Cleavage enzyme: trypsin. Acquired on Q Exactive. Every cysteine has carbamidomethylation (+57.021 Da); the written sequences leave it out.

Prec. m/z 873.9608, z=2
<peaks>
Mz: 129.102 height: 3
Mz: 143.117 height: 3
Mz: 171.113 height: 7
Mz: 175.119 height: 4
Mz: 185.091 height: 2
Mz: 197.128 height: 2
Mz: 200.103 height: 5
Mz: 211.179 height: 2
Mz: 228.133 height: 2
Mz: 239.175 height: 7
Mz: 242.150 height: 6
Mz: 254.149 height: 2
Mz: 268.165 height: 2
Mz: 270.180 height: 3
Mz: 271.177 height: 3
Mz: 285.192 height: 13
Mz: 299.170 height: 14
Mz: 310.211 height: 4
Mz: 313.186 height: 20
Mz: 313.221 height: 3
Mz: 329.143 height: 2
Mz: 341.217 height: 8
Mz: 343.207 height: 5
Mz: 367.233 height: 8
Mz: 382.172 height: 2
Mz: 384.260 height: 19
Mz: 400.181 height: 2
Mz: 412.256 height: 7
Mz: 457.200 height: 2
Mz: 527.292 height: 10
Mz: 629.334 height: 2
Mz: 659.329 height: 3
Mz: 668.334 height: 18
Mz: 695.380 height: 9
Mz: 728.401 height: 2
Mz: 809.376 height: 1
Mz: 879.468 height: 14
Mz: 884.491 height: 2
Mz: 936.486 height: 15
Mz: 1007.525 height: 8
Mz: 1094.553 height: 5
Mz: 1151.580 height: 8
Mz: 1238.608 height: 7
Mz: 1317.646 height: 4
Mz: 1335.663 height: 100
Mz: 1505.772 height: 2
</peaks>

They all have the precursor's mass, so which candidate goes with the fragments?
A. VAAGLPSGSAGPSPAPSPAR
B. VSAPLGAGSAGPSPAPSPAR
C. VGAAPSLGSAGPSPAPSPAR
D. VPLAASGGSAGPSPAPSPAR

Selected: A, VAAGLPSGSAGPSPAPSPAR.

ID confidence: 99%
Annotation: 175.119 is y1, 343.207 is y3, 527.292 is y5, 695.380 is y7, 879.468 is y9, 936.486 is y10, 1007.525 is y11, 1094.553 is y12, 1151.580 is y13, 1238.608 is y14, 1335.663 is y15, 668.334 is y15++, 1505.772 is y17, 171.113 is b2, 242.150 is b3, 299.170 is b4, 412.256 is b5, 1317.646 is y15-H2O, 659.329 is y15-H2O++, 143.117 is a2, 271.177 is a4, 384.260 is a5, 185.091 is int. PS, 200.103 is int. AAG, 268.165 is int. GLP, 313.186 is int. AAGL, 329.143 is int. PSGS, 400.181 is int. PSGSA, 457.200 is int. PSGSAG